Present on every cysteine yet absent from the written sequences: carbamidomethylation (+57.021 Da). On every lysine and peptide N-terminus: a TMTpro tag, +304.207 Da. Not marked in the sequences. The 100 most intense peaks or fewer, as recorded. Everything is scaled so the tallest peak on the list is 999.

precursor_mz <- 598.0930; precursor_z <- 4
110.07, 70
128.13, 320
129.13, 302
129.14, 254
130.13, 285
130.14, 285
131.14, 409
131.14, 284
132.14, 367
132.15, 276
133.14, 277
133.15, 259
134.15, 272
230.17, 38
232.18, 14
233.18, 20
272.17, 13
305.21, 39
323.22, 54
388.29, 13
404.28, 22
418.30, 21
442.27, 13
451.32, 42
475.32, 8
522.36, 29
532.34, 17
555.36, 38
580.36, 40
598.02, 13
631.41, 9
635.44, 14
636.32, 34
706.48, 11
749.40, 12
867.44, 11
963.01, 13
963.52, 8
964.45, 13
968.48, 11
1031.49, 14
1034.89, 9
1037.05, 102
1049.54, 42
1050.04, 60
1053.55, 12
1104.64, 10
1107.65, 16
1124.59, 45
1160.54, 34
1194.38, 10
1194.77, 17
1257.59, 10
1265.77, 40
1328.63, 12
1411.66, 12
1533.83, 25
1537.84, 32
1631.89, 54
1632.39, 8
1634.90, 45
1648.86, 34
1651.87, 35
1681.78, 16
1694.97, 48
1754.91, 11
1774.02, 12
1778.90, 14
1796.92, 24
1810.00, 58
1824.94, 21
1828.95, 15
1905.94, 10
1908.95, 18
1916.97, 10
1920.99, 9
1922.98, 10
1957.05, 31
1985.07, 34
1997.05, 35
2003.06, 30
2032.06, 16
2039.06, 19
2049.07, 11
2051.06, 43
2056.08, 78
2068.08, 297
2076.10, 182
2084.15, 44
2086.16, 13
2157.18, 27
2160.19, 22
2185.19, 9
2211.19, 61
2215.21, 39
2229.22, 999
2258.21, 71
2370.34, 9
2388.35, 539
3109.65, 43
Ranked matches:
1. VAGVSKDRTGN[Deamidated]DEK - very likely
Mods: deamidation on N11
Chemical formula: C83[13C]21H176N22[15N]6O34
Theoretical neutral mass: 2388.3430 Da
Explained intensity: 51%
Bonds covered: 10 of 13
Measured neutral mass: 2388.343 Da
Peak labels:
  128.13 reporter
  129.13 reporter
  129.14 reporter
  130.13 reporter
  130.14 reporter
  131.14 reporter
  131.14 reporter
  132.14 reporter
  132.15 reporter
  133.14 reporter
  133.15 reporter
  134.15 reporter
  305.21 intact tag
  404.28 b_1
  451.32 y_1
  475.32 b_2
  532.34 b_3
  580.36 y_2
  631.41 b_4
  867.44 y_5
  968.48 y_6
  1124.59 y_7
  1265.77 b_7
  1694.97 b_11
  1810.00 b_12

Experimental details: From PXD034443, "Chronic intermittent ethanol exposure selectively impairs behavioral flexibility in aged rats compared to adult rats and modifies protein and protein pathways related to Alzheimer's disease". Organism of origin: Rattus norvegicus. The digestion used trypsin. Instrument = Q Exactive HF.